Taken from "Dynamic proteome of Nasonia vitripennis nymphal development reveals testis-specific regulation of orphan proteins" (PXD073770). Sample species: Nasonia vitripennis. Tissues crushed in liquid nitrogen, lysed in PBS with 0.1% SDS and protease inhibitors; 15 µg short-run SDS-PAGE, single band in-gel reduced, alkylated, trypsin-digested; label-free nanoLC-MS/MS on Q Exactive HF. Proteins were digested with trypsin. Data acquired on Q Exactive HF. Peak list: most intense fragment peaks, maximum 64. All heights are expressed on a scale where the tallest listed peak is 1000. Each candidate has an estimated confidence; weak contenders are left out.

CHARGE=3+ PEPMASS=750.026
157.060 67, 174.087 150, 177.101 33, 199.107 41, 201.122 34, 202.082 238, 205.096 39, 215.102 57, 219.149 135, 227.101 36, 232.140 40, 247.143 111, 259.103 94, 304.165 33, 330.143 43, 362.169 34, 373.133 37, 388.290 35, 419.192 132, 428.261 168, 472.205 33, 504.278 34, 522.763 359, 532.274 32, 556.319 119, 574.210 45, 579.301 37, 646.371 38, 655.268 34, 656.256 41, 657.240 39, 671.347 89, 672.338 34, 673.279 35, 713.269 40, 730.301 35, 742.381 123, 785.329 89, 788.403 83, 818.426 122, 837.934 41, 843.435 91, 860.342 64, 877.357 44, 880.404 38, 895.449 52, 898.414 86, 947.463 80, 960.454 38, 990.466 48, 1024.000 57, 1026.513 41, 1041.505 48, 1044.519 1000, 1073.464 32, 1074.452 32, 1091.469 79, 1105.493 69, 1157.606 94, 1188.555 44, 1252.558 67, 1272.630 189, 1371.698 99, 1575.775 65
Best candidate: NSGAEDVGFVDIPEGDEEKLK (prob. 99%)
PTMs: none
Calculated monoisotopic mass: 2247.0543 Da
Share of listed intensity explained: 70%
Protein: Cathepsin L (A0A7M7QEV7)
Organism: Nasonia vitripennis
Peak identities: 174.09 a2, 177.10 internal GF-CO, 199.11 internal PE-CO, 202.08 b2, 205.10 internal GF, 215.10 internal DV, 227.10 internal PE, 259.10 b3, 304.17 internal VGF, 330.14 b4, 362.17 internal FVD, 373.13 internal GAED, 388.29 y3, 419.19 internal DVGF, 522.76 y9^2, 574.21 b6, 579.30 y10^2, 646.37 y5, 655.27 b7-H2O, 656.26 b7-NH3, 657.24 internal PEGDEE, 673.28 b7, 713.27 b8-NH3, 730.30 b8, 788.40 y14^2, 818.43 y7, 837.93 y15^2, 860.34 b9-NH3, 877.36 b9, 895.45 y16^2, 947.46 y8, 1024.00 y19^2, 1026.51 y9-H2O, 1044.52 y9, 1073.46 b11-H2O, 1074.45 b11-NH3, 1091.47 b11, 1157.61 y10, 1272.63 y11, 1371.70 y12, 1575.78 y14
Probable second peptide in the scan: VFFDM(+15.99)TADGAPVGR/2 at m/z 749.85, with 232.14 y2, 247.14 b2, 428.26 y4, 556.32 y6, 671.35 y7, 742.38 y8, 843.44 y9, 990.47 y10, 1105.49 y11, 1252.56 y12